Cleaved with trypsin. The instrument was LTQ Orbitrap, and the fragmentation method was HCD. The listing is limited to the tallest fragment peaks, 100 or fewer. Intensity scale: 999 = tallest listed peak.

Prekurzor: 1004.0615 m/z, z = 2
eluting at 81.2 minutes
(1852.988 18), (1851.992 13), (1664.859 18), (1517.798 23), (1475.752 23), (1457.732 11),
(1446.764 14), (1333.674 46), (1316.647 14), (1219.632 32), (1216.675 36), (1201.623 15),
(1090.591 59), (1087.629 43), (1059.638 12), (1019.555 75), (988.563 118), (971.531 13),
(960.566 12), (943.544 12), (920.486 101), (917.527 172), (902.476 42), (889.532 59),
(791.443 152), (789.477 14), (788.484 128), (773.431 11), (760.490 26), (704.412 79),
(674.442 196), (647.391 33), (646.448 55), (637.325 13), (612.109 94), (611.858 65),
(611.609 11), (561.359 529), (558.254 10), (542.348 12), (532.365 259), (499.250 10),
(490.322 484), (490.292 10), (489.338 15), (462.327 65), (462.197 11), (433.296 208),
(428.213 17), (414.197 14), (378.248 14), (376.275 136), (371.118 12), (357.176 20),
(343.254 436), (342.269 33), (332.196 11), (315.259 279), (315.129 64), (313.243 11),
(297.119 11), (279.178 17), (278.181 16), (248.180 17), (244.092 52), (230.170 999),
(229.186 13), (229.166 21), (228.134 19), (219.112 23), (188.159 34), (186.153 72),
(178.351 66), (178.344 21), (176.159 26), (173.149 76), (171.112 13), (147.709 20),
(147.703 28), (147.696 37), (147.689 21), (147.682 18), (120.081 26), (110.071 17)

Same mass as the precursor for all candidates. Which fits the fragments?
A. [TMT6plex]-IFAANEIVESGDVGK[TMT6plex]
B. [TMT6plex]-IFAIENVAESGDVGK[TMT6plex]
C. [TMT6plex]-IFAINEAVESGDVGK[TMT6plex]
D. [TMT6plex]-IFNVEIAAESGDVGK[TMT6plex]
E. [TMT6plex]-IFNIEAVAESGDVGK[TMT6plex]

C, that is, [TMT6plex]-IFAINEAVESGDVGK[TMT6plex]. Matched ions (b and y): 18 for A, 20 for B, 24 for C, 14 for D and 16 for E.

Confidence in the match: 99%
Fragment matches: 120.081 is immonium F, 171.112 is int(AV), 219.112 is int(FA), 228.134 is int(IN), 230.170 is intact tag, 244.092 is int(NE), 297.119 is int(NEA-H2O), 315.129 is int(NEA), 315.259 is a1+, 332.196 is int(FAI), 343.254 is b1+, 357.176 is int(INE), 376.275 is y1+, 414.197 is int(NEAV), 428.213 is int(AINE), 433.296 is y2+, 462.327 is a2+, 490.322 is b2+, 532.365 is y3+, 561.359 is b3+, 646.448 is a4+, 647.391 is y4+, 674.442 is b4+, 704.412 is y5+, 760.490 is a5+, 773.431 is y6-H2O+, 788.484 is b5+, 791.443 is y6+, 889.532 is a6+, 902.476 is y7-H2O+, 917.527 is b6+, 920.486 is y7+, 960.566 is a7+, 971.531 is b7-NH3+, 988.563 is b7+, 1019.555 is y8+, 1059.638 is a8+, 1087.629 is b8+, 1090.591 is y9+, 1201.623 is y10-H2O+, 1216.675 is b9+, 1219.632 is y10+, 1316.647 is y11-NH3+, 1333.674 is y11+, 1446.764 is y12+, 1457.732 is b12-H2O+, 1475.752 is b12+, 1517.798 is y13+, 1664.859 is y14+